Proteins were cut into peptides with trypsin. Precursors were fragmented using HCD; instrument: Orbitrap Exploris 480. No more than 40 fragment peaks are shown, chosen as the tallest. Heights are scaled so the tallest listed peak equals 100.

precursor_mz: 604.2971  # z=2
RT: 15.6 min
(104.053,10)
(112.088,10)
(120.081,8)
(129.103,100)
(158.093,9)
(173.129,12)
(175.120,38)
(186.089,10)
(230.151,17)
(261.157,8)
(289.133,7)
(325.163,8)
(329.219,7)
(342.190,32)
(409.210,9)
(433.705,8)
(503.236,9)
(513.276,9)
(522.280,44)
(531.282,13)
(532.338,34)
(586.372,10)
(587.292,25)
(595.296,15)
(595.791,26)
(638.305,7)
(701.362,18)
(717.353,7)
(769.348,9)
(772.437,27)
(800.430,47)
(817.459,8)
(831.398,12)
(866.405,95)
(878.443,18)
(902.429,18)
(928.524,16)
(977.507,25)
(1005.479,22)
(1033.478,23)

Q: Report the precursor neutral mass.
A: 1206.580 Da, which is the difference m/z − 1.00728 multiplied by 2.

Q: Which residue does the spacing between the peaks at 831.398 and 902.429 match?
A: Difference 71.031, in line with alanine (A) (residue mass 71.037).

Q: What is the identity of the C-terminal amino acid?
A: Arginine, R.

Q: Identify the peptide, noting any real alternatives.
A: ANRPMFNAMR
Match confidence: confident

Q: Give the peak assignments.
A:
175.120 → y1 +R
638.305 → y5
769.348 → y6 +M
866.405 → y7 +P
433.705 → y7(2+)
186.089 → b2 +AN
342.190 → b3 +R
717.353 → b6 +PMF
831.398 → b7 +N
902.429 → b8 +A
1033.478 → b9 +M
289.133 → y2-NH3
1005.479 → y8-NH3
503.236 → y8-NH3(2+)
325.163 → b3-NH3
158.093 → a2
595.296 → precursor-H2O(2+)
595.791 → precursor-NH3(2+)
104.053 → imm. M
112.088 → imm. R-NH3
120.081 → imm. F

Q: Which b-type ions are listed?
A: b2, b3, b6, b7, b8 and b9.

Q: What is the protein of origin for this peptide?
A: Ketol-acid reductoisomerase (NADP(+)) (ilvC, A0A6N7IMV0, Desulfofundulus thermobenzoicus), residues 297 to 306.

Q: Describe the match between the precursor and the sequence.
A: The expected m/z is 604.2948, making the error +3.8 ppm.

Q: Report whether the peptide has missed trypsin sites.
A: No missed cleavages.